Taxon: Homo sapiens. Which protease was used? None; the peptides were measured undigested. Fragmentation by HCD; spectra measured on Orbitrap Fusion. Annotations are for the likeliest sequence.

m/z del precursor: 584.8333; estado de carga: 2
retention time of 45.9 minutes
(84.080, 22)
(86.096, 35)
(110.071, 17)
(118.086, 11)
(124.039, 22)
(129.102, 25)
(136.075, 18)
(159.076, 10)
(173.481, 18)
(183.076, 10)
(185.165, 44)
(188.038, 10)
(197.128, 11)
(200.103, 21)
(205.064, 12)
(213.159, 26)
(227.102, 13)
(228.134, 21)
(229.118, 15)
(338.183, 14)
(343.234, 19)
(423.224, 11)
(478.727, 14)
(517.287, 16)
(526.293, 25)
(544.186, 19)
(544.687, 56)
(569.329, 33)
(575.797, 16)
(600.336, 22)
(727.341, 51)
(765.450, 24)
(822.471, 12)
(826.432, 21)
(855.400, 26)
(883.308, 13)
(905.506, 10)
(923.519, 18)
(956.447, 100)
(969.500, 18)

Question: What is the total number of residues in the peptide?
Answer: The peptide has 11 residues.

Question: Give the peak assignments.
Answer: y1 +V at 118.086 | y6 at 600.336 | y8 +PE at 826.432 | b3 +KTL at 343.234 | b5 +PE at 569.329 | b7 +PV at 765.450 | b8 +G at 822.471 | b9 +T at 923.519 | b10++ +Q at 526.293 | y2-H2O at 228.134 | y2-NH3 at 229.118 | b9-H2O at 905.506 | b10-H2O++ at 517.287 | internal PEPV at 423.224 | Imm-K-NH3 at 84.080 | Imm-L/I at 86.096

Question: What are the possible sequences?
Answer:
#1 KTLPEPVGTQV | 0.99

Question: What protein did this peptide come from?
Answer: Cip1-interacting zinc finger protein (CIZ1, Q9ULV3), residues 503 to 513.

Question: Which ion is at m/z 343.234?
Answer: m/z 343.234 is b3: the first 3 residues (KTL), charge 1+.